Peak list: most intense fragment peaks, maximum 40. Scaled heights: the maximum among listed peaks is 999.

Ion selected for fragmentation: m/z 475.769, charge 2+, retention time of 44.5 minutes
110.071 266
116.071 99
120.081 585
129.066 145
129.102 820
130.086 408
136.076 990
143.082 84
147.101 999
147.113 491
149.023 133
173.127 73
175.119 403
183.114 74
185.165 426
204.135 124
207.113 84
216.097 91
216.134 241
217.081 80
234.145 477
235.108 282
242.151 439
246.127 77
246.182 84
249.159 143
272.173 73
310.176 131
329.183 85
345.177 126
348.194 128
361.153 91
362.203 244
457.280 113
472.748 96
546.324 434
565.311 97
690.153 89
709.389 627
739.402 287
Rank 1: GAIYALQSK
Confidence: 99%
Molecular formula: C43H71N11O13
Theoretical neutral mass: 949.5233 Da
Explained intensity: 58%
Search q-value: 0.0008
Precursor neutral mass: 949.523 Da
Identified fragments:
ion	m/z
Imm-Y	136.08
y(1)-H2O	129.10
y(6)	709.39
y(1)	147.11
y(2)	234.15
b(3)	242.15
y(5)	546.32
y(1)-NH3	130.09
internal YA	235.11
y(3)	362.20
y(2)-H2O	216.13
b(2)	129.07
internal AIY	348.19
y(3)-NH3	345.18
y(4)-H2O	457.28
internal QS	216.10
internal LQS	329.18
internal YA-CO	207.11

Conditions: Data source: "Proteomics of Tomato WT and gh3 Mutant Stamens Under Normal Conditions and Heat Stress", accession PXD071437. Sampled organism(s): Solanum lycopersicum. The digesting enzyme was trypsin. Acquired on Q Exactive.